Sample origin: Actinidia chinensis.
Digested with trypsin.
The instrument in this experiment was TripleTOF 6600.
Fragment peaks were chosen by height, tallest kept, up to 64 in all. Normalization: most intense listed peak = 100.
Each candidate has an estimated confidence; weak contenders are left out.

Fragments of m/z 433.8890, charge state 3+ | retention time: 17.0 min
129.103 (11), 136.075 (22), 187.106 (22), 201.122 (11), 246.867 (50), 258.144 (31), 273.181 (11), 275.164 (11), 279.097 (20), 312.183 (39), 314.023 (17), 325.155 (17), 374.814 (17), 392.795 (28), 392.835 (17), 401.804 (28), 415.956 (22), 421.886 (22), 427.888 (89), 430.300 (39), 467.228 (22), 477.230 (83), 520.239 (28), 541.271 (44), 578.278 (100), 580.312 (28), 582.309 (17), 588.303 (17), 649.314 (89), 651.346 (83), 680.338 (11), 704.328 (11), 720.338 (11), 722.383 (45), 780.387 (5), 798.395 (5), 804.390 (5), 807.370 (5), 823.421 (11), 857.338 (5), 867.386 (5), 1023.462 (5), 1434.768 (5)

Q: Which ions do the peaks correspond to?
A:
mz,ion
477.230,y4
578.278,y5 +T
649.314,y6 +A
201.122,b2 +SI
467.228,b4 +HE
580.312,b5 +L
651.346,b6 +A
722.383,b7 +A
823.421,b8 +T
129.103,y1-H2O
258.144,y2-NH3
541.271,y10-H2O 2+
427.888,p-H2O 3+

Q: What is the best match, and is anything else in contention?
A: SIHELAATSDQK
Confidence: firm

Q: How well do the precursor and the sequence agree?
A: From the calculated m/z, 433.8895, an error of -1.1 ppm follows.

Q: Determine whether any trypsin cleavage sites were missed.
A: No, none.

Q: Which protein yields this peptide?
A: Actin cytoskeleton-regulatory complex protein (CEY00_Acc33220, A0A2R6P4N0), residues 98 to 109.

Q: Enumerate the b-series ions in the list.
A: b2, b4, b5, b6, b7 and b8.